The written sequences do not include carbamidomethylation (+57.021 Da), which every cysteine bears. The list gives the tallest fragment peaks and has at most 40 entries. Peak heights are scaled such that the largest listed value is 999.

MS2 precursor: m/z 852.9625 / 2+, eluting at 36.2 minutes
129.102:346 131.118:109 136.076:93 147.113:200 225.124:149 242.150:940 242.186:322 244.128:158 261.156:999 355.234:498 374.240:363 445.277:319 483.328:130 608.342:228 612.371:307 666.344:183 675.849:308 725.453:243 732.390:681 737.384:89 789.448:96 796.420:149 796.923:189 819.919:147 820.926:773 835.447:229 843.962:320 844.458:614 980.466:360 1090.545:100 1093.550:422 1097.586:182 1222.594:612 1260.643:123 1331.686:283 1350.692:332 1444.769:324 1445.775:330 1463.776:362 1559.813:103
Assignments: 129.102 (y1-18); 136.076 (immonium Y); 147.113 (y1); 225.124 (b2-17); 242.150 (b2); 242.186 (internal-LK); 244.128 (y2-17); 261.156 (y2); 355.234 (b3); 374.240 (y3); 445.277 (y4); 483.328 (b4); 608.342 (y5); 612.371 (b5); 666.344 (b11^2); 675.849 (y11^2); 725.453 (b6); 732.390 (y12^2); 737.384 (y6); 796.420 (y13^2); 796.923 (y13^2 isotope); 843.962 (prec-18^2); 844.458 (prec-18^2 isotope); 980.466 (y8); 1093.550 (y9); 1097.586 (b9); 1222.594 (y10); 1260.643 (b10); 1331.686 (b11); 1350.692 (y11); 1444.769 (b12); 1445.775 (y12-18); 1463.776 (y12)
Possible sequences:
1. LQLKELENEYAINK (99%)
Modifications: none | Error: +0.6 ppm | Matched intensity: 88% | Bonds covered: 12 of 13 | Precursor neutral mass: 1703.910 Da

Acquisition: Sample details: run type: standard. Ions fragmented via HCD. Source: synthetic peptides.